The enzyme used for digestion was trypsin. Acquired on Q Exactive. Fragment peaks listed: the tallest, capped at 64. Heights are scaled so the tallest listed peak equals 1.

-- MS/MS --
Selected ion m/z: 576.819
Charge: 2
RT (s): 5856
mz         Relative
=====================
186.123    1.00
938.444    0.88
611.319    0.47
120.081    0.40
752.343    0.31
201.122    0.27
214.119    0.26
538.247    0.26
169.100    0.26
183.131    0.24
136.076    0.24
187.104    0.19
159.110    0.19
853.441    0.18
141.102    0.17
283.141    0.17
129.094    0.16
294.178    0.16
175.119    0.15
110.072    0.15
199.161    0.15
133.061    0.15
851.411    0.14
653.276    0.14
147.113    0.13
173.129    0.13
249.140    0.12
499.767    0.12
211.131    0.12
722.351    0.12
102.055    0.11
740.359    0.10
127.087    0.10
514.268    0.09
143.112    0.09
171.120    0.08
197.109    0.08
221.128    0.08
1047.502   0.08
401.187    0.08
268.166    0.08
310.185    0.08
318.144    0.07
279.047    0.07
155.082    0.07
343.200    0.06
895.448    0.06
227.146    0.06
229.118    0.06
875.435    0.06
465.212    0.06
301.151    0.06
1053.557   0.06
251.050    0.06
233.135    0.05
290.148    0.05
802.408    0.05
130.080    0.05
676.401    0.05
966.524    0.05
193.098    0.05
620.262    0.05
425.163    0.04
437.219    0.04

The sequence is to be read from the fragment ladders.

Converting the precursor at m/z 576.819 (2+) to neutral mass gives 1151.623 Da.

y ladder, starting at 19.018 for water plus a proton, read from the C-terminus:
y1 147.113: +128.095 = K
y2 294.178: +147.065 = F
y4 514.268: +220.090 = a gap (could be G + Y, in either order)
y5 611.319: +97.051 = P
y6 740.359: +129.040 = E
y7 853.441: +113.082 = L/I
y8 966.524: +113.083 = L/I
y9 1053.557: +87.033 = S
Gap between the last y ion and the whole peptide (MH+): 99.07 = V

So far the sequence reads VSLLEP(220.090 Da)FK, with masses in place of the unread parts. Each L may be isoleucine.

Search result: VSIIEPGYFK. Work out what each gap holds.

220.090 Da is GY, whose residues add up to 220.085.
The whole peptide comes to 1151.623 Da, against 1151.623 measured.

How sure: very strong
Fragment ions:
immonium E: 102.055
immonium F: 120.081
immonium Y: 136.076
y1: 147.113
a2: 159.110
b2-H2O: 169.100
y2: 294.178
internal PGY: 318.144
internal PGYF: 465.212
y4: 514.268
y5: 611.319
y6-H2O: 722.351
y6: 740.359
y7: 853.441
y8: 966.524
y9: 1053.557